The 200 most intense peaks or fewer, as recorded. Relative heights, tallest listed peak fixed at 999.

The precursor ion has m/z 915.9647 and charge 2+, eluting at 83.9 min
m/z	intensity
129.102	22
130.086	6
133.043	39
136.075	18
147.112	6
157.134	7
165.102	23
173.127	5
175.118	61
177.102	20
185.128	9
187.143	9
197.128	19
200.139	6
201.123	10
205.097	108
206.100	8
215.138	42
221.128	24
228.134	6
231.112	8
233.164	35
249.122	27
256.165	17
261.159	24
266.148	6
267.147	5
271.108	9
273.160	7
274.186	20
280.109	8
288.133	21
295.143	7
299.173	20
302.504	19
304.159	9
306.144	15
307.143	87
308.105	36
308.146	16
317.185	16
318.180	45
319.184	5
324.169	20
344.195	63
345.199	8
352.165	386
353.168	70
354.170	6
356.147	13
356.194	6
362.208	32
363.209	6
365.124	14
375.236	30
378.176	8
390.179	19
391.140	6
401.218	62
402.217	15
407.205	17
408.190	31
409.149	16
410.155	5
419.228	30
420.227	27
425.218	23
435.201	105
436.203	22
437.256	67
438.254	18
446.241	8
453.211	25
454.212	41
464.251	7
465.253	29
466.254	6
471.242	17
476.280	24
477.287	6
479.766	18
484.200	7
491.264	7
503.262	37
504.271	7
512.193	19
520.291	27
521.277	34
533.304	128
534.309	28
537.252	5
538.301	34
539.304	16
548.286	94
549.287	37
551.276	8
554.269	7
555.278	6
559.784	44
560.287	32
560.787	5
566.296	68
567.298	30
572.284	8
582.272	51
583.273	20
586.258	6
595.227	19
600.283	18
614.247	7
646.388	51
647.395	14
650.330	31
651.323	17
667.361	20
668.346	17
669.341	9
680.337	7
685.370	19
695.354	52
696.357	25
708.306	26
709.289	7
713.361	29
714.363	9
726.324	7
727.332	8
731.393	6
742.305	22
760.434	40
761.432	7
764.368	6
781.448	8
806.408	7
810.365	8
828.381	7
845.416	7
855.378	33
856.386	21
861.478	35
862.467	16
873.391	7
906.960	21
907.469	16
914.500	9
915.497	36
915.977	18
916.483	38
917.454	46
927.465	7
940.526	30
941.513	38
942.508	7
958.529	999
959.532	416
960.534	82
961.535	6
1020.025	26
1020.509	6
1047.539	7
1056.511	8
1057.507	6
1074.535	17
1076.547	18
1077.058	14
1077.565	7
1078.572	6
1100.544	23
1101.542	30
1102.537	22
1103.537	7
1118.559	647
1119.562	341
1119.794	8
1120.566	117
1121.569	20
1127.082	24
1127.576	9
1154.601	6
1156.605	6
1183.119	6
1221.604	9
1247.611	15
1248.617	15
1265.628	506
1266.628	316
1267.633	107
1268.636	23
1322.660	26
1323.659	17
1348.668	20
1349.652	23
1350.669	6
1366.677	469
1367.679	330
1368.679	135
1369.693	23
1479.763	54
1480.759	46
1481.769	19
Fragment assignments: 133.043 = imm C(cam), 173.127 = TV-CO internal, 175.118 = y1, 177.102 = a2, 187.143 = LT-CO internal, 197.128 = LT-H2O internal, 200.139 = NL-CO internal, 201.123 = TV internal, 205.097 = b2, 206.100 = b2 13C, 215.138 = LT internal, 221.128 = TF-CO internal, 228.134 = NL internal, 231.112 = TF-H2O internal, 233.164 = FL-CO internal, 249.122 = TF internal, 261.159 = FL internal, 274.186 = y2, 280.109 = FC[Carbamidomethyl]-CO internal, 308.105 = FC[Carbamidomethyl] internal, 318.180 = GFL internal, 319.184 = GFL internal 13C, 324.169 = a3, 344.195 = FLT-H2O internal, 345.199 = FLT-H2O internal 13C, 352.165 = b3, 353.168 = b3 13C, 354.170 = b3 13C2, 362.208 = FLT internal, 363.209 = FLT internal 13C, 375.236 = y3, 419.228 = GFLT internal, 437.256 = a4, 465.253 = b4, 466.254 = b4 13C, 476.280 = y4, 477.287 = y4 13C, 479.766 = y9++, 533.304 = y5, 534.309 = y5 13C, 538.301 = a5, 539.304 = a5 13C, 548.286 = b5-H2O, 549.287 = b5-H2O 13C, 551.276 = y10-NH3++, 559.784 = y10++, 560.287 = y10++ 13C, 560.787 = y10++ 13C2, 566.296 = b5, 567.298 = b5 13C, 646.388 = y6, 647.395 = y6 13C, 685.370 = a6, 695.354 = b6-H2O, 696.357 = b6-H2O 13C, 713.361 = b6, 714.363 = b6 13C, 760.434 = y7, 761.432 = y7 13C, 855.378 = b7-H2O, 856.386 = b7-H2O 13C, 861.478 = y8, 873.391 = b7, 906.960 = parent-H2O++, 907.469 = parent-H2O++ 13C, 940.526 = y9-H2O, 958.529 = y9, 959.532 = y9 13C, 960.534 = y9 13C2, 961.535 = y9 13C3, 1100.544 = y10-H2O, 1101.542 = y10-NH3, 1102.537 = y10-NH3 13C, 1103.537 = y10-NH3 13C2, 1118.559 = y10, 1119.562 = y10 13C, 1120.566 = y10 13C2, 1121.569 = y10 13C3, 1247.611 = y11-H2O, 1248.617 = y11-H2O 13C, 1265.628 = y11, 1266.628 = y11 13C, 1267.633 = y11 13C2, 1268.636 = y11 13C3, 1348.668 = y12-H2O, 1349.652 = y12-NH3, 1366.677 = y12, 1367.679 = y12 13C, 1368.679 = y12 13C2, 1369.693 = y12 13C3, 1479.763 = y13, 1480.759 = y13 13C, 1481.769 = y13 13C2
Candidate: FGFLTFC[Carbamidomethyl]PTNLGTTVR
Certainty: very high
Modified residues: carbamidomethylation on C7
Matched intensity: 80%
Backbone bonds with an ion: 14 of 15
Observed mass: 1829.915 Da

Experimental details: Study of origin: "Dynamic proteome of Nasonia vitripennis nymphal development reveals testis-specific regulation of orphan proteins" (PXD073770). The sample derives from Nasonia vitripennis. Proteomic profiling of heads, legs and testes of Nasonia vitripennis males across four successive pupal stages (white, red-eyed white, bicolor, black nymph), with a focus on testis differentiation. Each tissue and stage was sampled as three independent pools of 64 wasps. Cleaved with trypsin. MS/MS acquired on Q Exactive HF.